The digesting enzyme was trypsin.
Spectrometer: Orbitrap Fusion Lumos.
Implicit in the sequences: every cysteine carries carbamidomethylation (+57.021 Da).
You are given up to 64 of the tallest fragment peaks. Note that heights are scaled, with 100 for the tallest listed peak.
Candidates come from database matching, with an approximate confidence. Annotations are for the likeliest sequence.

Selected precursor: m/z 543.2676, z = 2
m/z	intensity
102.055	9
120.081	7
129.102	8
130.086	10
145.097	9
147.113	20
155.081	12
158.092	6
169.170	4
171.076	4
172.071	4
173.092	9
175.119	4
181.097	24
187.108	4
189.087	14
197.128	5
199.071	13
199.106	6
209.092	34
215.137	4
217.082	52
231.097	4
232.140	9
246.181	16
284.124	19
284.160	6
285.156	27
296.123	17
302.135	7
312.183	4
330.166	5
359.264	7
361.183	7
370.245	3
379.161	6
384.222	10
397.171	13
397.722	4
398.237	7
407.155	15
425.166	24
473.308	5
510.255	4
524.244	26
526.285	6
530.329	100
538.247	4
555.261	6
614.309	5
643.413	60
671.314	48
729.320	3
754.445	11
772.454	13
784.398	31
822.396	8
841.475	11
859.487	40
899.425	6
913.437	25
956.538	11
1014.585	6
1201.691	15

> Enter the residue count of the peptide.
9 residues long.

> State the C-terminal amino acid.
Residue: arginine (R).

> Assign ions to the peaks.
ion	m/z
immonium E	102.055
immonium F	120.081
a2	145.097
b2-H2O	155.081
y1-NH3	158.092
b2	173.092
y1	175.119
y2	232.140
b3-H2O	284.124
b3	302.135
y3	361.183
y4	524.244
y5	671.314
y6	784.398
y7	913.437

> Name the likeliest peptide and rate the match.
ATELFYEGR
Match confidence: 99%
Alternative assignments: nothing close

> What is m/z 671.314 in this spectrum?
You are looking at y5 at m/z 671.314, which corresponds to the last 5 residues (FYEGR), charge 1+.

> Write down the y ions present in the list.
y1, y2, y3, y4, y5, y6 and y7.